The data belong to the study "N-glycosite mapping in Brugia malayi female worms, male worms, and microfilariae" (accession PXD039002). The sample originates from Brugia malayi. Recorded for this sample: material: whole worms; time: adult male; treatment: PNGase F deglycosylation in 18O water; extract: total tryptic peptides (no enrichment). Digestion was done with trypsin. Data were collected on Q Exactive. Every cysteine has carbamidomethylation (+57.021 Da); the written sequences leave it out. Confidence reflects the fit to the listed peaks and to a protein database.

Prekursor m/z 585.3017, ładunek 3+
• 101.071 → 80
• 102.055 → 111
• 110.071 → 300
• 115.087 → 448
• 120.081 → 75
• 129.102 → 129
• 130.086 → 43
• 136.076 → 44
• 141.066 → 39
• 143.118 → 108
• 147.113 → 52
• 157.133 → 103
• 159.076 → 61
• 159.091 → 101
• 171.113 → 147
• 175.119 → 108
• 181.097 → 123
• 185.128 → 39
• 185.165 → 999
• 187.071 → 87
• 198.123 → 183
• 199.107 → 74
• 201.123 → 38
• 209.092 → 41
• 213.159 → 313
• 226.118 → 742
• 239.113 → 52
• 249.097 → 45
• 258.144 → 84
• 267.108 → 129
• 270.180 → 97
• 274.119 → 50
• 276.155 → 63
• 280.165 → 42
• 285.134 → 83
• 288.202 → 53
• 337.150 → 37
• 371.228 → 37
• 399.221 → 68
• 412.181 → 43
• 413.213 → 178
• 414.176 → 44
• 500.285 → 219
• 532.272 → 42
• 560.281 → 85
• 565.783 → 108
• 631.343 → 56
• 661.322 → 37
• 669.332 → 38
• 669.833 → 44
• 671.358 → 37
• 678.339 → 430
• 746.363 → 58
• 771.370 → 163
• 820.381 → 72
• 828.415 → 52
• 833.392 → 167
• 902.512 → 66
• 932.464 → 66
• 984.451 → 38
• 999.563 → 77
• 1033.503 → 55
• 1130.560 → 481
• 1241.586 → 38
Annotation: 147.113 [y(1)], 276.155 [y(2)], 413.213 [y(3)], 560.281 [y(4)], 746.363 [y(5)], 833.392 [y(6)], 932.464 [y(7)], 1033.503 [y(8)], 1130.560 [y(9)], 565.783 [y(9)^2], 678.339 [y(11)^2], 771.370 [y(13)^2], 213.159 [b(2)], 270.180 [b(3)], 399.221 [b(4)], 129.102 [y(1)-18], 130.086 [y(1)-17], 258.144 [y(2)-18], 1241.586 [y(10)-17], 669.332 [y(11)-18^2], 185.165 [a(2)], 371.228 [a(4)], 143.118 [IG-28 internal], 159.076 [GE-28 internal], 171.113 [IG internal], 181.097 [PT-18 internal], 187.071 [GE internal], 198.123 [PQ-28 internal], 199.107 [PT internal], 201.123 [TV internal], 226.118 [PQ internal], 239.113 [HE-28 internal], 249.097 [HE-18 internal], 267.108 [HE internal], 274.119 [SW internal], 285.134 [FH internal], 412.181 [GEPQ internal], 414.176 [FHE internal], 101.071 [immonium Q], 102.055 [immonium E], 110.071 [immonium H], 120.081 [immonium F], 159.091 [immonium W], 669.833 [y(11)-18^2 isotope]
Putative IDs: {"VIGEPQPTVSWFHEK": "99%"}
Elemental formula: C82H120N20O23 | Precursor error: -0.1 ppm | Cleavages seen: 12 of 14 | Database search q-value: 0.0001 | Observed mass: 1752.883 Da | Order not fixed by the main ion series: V1-I2, P5-Q6